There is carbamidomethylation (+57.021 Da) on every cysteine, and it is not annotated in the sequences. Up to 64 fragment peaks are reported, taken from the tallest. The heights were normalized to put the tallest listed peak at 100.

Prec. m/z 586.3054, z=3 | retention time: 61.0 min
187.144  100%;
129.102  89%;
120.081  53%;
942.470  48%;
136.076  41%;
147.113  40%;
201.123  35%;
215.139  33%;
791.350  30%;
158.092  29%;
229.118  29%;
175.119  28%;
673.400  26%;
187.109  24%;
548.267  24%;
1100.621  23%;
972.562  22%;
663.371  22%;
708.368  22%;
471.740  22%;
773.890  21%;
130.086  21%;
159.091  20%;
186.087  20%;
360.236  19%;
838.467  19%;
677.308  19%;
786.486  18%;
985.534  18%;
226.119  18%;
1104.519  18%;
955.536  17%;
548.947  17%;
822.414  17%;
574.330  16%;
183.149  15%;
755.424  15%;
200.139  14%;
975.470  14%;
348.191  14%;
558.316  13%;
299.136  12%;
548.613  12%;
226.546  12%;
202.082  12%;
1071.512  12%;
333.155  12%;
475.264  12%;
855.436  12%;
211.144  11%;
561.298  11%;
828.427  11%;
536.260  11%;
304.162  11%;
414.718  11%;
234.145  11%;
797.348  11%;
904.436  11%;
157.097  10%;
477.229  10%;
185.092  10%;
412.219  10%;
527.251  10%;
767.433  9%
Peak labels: 147.11 y1 +K | 234.15 y2 +S | 348.19 y3 +N | 477.23 y4 +E | 548.27 y5 +A | 677.31 y6 +E | 791.35 y7 +N | 904.44 y8 +L | 975.47 y9 +A | 1104.52 y10 +E | 773.89 y14^2 | 822.41 y15^2 +P | 548.61 y15^3 | 211.14 b2 +LP | 412.22 b4 +SN | 129.10 y1-18 | 130.09 y1-17 | 183.15 a2 | 299.14 internal-PSN | 548.95 y15^3 iso1
Best match: LPSNLKEALNEAENSK
Chance of being right: 99%
Elemental formula: C74H125N21O28; Backbone bonds with an ion: 13 of 15; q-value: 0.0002; Source protein: Glutamine synthetase (Ferpe_0791, H9UBL4); Protein positions: 390-405; Species: Fervidobacterium pennivorans

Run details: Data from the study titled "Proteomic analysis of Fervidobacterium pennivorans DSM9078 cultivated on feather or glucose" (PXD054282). The sample was sourced from Fervidobacterium pennivorans DSM 9078. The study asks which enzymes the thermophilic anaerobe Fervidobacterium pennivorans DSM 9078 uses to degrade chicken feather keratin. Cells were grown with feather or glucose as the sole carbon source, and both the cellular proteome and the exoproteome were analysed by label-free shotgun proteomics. The sample: strain: DSM 9078; genome: CP003260. Protease for the digest: trypsin. These spectra were measured on Orbitrap Exploris 480.